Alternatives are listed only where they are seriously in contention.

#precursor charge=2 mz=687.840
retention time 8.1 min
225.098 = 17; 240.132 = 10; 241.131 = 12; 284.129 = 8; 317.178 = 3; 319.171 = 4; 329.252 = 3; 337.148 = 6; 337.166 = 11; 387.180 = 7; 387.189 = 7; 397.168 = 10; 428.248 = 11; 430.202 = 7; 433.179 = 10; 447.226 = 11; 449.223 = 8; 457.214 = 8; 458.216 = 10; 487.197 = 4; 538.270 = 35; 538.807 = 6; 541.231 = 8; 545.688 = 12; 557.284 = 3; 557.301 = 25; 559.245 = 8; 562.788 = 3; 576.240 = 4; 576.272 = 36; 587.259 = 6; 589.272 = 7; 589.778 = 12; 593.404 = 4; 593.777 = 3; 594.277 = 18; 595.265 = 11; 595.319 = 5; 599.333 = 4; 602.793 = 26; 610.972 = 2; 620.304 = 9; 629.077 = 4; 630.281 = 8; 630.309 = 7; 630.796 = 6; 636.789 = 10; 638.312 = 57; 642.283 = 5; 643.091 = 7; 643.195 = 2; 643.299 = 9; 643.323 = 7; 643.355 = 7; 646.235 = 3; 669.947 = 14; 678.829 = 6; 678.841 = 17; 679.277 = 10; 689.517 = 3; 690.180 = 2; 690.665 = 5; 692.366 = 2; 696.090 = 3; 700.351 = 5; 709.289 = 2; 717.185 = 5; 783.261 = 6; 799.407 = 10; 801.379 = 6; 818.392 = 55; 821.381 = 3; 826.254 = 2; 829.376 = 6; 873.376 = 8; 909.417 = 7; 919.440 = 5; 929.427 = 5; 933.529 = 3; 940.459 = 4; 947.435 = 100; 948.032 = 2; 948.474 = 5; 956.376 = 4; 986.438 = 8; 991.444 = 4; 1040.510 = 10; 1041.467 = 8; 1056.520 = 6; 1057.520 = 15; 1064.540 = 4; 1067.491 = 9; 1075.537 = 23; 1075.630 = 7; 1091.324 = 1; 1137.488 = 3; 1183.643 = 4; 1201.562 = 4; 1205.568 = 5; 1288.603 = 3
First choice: VAEKEELEQGSR (confidence 99%)
Molecular formula: C56H95N17O23
Calculated monoisotopic mass: 1373.6787 Da
Intensity explained: 50%
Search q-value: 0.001
Species: Homo sapiens
Neutral mass: 1373.665 Da
Peak identities:
ion	m/z
y3+	319.17
internal EKE	387.19
b4+	428.25
y4-NH3+	430.20
y4+	447.23
y9++	538.27
b5+	557.30
y5-NH3+	559.25
y5+	576.27
y10-NH3++	594.28
y10++	602.79
y11++	638.31
p-H2O++	678.84
b7+	799.41
y7-NH3+	801.38
y7+	818.39
y8-H2O+	929.43
y8+	947.44
b9+	1056.52
y9-H2O+	1057.52
y9+	1075.54

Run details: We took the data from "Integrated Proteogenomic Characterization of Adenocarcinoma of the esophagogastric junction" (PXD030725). The biological material was derived from Homo sapiens. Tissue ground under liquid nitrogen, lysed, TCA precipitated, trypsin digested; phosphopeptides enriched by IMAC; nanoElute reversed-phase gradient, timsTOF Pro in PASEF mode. Cleaved with trypsin.